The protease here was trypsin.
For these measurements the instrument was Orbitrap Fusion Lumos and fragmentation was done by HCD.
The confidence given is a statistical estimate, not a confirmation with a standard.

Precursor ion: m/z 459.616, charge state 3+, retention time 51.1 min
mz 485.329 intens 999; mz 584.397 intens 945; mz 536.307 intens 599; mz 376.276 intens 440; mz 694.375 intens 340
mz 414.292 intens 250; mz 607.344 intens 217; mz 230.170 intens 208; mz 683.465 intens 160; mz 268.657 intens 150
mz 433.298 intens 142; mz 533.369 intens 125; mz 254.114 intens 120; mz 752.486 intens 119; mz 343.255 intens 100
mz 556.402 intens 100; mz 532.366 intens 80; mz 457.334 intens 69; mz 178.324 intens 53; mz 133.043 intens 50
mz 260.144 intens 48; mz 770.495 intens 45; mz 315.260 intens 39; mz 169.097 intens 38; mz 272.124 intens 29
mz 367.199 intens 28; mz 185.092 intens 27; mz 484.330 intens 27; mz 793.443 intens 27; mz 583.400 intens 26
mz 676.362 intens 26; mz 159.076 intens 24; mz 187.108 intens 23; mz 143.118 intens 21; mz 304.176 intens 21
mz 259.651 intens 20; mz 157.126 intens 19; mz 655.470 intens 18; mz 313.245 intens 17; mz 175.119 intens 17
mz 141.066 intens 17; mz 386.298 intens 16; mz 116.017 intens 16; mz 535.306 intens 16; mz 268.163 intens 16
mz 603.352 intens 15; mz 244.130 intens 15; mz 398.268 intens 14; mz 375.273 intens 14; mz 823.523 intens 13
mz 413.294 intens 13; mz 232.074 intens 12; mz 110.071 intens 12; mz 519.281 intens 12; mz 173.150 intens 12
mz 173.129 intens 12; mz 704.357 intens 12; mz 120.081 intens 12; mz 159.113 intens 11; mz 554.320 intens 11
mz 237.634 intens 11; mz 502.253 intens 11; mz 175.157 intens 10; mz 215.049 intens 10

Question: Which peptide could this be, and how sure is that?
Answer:
1) (tmt)-LAAVVSAC(cam)K(tmt)	confident

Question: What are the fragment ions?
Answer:
b3	485.329
b4	584.397
y2	536.307
y1	376.276
y4	694.375
b2	414.292
y3	607.344
tag ion	230.170
b5	683.465
y2^2+	268.657
b6-H2O	752.486
b1	343.255
a4	556.402
a3	457.334
imm. C(cam)	133.043
y2-NH3^2+	260.144
b6	770.495
a1	315.260
int VS-H2O	169.097
y5	793.443
y4-H2O	676.362
int SA	159.076
int VS	187.108
y3^2+	304.176
a5	655.470
int SA-H2O	141.066
a2	386.298
b7-H2O	823.523
int AC(cam)	232.074
y2-NH3	519.281
int VS-CO	159.113

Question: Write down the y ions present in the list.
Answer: y1, y2, y3, y4 and y5.